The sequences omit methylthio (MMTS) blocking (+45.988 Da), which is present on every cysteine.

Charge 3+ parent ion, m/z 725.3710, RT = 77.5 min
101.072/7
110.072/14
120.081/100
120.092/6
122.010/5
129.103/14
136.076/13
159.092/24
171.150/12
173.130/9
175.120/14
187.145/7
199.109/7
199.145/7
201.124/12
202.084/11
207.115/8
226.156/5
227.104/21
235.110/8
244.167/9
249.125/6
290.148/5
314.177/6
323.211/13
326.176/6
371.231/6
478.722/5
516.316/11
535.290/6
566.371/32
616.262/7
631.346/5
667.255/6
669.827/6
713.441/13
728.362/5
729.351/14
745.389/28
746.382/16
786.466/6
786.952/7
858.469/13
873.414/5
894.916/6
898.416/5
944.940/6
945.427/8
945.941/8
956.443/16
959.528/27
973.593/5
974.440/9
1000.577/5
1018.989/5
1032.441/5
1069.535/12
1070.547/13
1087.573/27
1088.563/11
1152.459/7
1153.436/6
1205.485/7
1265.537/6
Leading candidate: DGKGEEIGSTIQTLNDLIDR - very high
Formula: C90H152N26O36
Calculated mass: 2173.0863 Da
Intensity explained: 32%
Bonds covered: 11 of 19
Species: Saccharomyces cerevisiae
Residues whose order the peaks leave open: D1-E6, G8-T10
Peak assignments: 175.120: y1, 290.148: y2, 516.316: y4, 631.346: y5, 745.389: y6, 858.469: y7, 959.528: y8, 1087.573: y9, 616.262: b6, 729.351: b7, 974.440: b10, 728.362: y6-17, 1070.547: y9-17, 535.290: y9-18^2, 235.110: b5-18^2, 956.443: b10-18, 478.722: b10-18^2, 1069.535: b11-18, 101.072: imm(Q)

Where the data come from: The sample is from Saccharomyces cerevisiae. Recorded for this sample: material: mitochondria; method: Orbitrap Exploris 480, DDA positive mode. Protein cleavage by trypsin.